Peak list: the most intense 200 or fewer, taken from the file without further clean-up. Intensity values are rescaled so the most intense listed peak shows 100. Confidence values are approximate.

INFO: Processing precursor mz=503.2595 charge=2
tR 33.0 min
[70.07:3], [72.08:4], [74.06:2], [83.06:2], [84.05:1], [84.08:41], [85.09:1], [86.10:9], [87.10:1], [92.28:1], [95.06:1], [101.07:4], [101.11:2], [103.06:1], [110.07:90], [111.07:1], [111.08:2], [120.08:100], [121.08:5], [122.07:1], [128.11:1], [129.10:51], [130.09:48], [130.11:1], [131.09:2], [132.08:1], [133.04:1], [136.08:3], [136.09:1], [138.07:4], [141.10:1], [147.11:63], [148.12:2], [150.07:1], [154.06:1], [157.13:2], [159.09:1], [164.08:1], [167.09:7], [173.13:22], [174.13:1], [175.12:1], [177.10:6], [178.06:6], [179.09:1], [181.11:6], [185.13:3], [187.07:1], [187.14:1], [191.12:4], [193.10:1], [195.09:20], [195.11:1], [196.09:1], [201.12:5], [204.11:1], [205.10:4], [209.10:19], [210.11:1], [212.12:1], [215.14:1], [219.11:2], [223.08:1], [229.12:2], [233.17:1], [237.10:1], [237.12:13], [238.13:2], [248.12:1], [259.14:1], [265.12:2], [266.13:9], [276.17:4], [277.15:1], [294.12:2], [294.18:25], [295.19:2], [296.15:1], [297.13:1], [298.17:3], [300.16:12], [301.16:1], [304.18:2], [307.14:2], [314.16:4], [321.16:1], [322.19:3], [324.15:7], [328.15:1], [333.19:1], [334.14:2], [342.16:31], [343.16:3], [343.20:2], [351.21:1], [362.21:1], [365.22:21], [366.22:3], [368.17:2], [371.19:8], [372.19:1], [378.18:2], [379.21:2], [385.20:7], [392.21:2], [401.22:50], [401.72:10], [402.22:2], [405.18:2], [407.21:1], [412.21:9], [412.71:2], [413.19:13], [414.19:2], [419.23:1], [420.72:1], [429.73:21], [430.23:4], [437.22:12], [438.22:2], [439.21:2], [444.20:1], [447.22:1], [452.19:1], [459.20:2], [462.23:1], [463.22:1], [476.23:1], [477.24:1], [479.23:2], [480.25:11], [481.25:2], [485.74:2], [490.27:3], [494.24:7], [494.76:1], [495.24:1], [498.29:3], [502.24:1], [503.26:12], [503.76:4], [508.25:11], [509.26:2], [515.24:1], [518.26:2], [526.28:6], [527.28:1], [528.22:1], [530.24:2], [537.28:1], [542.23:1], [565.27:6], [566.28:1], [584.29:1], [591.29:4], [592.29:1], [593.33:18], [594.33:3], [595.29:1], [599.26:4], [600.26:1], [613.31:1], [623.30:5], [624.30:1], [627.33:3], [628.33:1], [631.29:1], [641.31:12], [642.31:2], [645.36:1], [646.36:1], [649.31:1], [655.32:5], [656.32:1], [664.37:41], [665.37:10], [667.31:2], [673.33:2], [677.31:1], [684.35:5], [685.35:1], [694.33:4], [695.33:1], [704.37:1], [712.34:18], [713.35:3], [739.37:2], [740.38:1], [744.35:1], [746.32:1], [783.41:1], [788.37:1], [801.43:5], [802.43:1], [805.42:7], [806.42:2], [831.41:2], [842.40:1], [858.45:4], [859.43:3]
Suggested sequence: FGHALDAFK, 0.99
Calculated mass: 1004.5080 Da; Precursor error: -3.5 ppm; Explained intensity: 79%; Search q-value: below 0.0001; Precursor neutral mass: 1004.504 Da
Interpreted peaks:
84.08  imm. K-NH3
85.09  imm. K-NH3 13C
86.10  imm. L/I
87.10  imm. L/I 13C
101.11  imm. K
110.07  imm. H
111.08  imm. H 13C
120.08  imm. F
121.08  imm. F 13C
129.10  y1-H2O
130.09  y1-NH3
130.11  y1-H2O 13C
131.09  y1-NH3 13C
147.11  y1
148.12  y1 13C
157.13  int AL-CO
167.09  int GH-CO
177.10  a2
181.11  int HA-CO
185.13  int AL
187.07  int DA
191.12  int AF-CO
195.09  int GH
196.09  int GH 13C
205.10  b2
209.10  int HA
210.11  int HA 13C
219.11  int AF
229.12  int LD
266.13  int GHA
276.17  y2-H2O
277.15  y2-NH3
294.18  y2
295.19  y2 13C
300.16  int ALD
301.16  int ALD 13C
314.16  a3
321.16  b6(2+)
322.19  int HAL
324.15  b3-H2O
334.14  int DAF
342.16  b3
343.16  b3 13C
365.22  y3
366.22  y3 13C
371.19  int ALDA
379.21  int GHAL
385.20  a4
392.21  y7-H2O(2+)
401.22  y7(2+)
401.72  y7(2+) 13C
402.22  y7(2+) 13C2
413.19  b4
414.19  b4 13C
420.72  y8-H2O(2+)
429.73  y8(2+)
430.23  y8(2+) 13C
437.22  int HALD
438.22  int HALD 13C
447.22  int LDAF
462.23  y4-H2O
463.22  y4-NH3
480.25  y4
481.25  y4 13C
498.29  a5
503.26  precursor(2+)
503.76  precursor(2+) 13C
526.28  b5
527.28  b5 13C
593.33  y5
594.33  y5 13C
613.31  a6
623.30  b6-H2O
624.30  b6-H2O 13C
641.31  b6
642.31  b6 13C
646.36  y6-H2O
664.37  y6
665.37  y6 13C
684.35  a7
685.35  a7 13C
694.33  b7-H2O
695.33  b7-H2O 13C
712.34  b7
713.35  b7 13C
783.41  y7-H2O
801.43  y7
802.43  y7 13C
858.45  y8
Further peaks fit a co-eluting peptide: TVTLNSGWK (2+, m/z 503.27): b2 201.12, y2 333.19, y4 477.24, y5 591.29, y6 704.37, y7 805.42

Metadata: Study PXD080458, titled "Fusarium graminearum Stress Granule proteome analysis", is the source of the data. Source species: Fusarium graminearum. Protein cleavage by trypsin. Mass spectrometer used: Q Exactive.